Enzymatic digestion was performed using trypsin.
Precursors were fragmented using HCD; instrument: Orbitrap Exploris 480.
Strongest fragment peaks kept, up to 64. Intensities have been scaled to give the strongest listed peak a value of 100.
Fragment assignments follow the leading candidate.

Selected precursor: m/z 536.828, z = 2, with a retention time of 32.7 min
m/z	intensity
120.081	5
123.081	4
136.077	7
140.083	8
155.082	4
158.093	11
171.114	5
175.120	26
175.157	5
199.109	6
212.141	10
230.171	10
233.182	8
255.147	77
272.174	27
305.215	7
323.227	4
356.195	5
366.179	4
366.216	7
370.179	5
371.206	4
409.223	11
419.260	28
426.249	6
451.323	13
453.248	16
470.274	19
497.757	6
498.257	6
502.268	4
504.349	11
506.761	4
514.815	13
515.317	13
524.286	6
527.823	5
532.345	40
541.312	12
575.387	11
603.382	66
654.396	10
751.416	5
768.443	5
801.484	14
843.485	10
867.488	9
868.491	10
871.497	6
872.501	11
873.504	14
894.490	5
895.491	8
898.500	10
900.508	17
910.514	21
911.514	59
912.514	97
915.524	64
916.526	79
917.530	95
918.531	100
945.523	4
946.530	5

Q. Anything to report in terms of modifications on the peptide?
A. Yes. Reportable: a TMTpro tag on the N-terminus.

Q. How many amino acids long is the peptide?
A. It contains 7 residues.

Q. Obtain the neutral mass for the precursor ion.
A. 1071.641 Da, found by subtracting 1.00728 from the m/z and multiplying the difference by 2.

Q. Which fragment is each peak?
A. 158.093: y_1-NH3, 175.120: y_1, 255.147: y_2-NH3, 272.174: y_2, 305.215: tag ion, 356.195: y_3-NH3, 419.260: b_1, 453.248: y_4-NH3, 470.274: y_4, 504.349: a_2, 515.317: b_2-NH3, 524.286: y_5-NH3, 527.823: precursor-H2O²⁺, 532.345: b_2, 541.312: y_5, 575.387: a_3, 603.382: b_3, 654.396: y_6, 801.484: b_5

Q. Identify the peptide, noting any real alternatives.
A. [TMTpro]-NLAPTPR [0.98]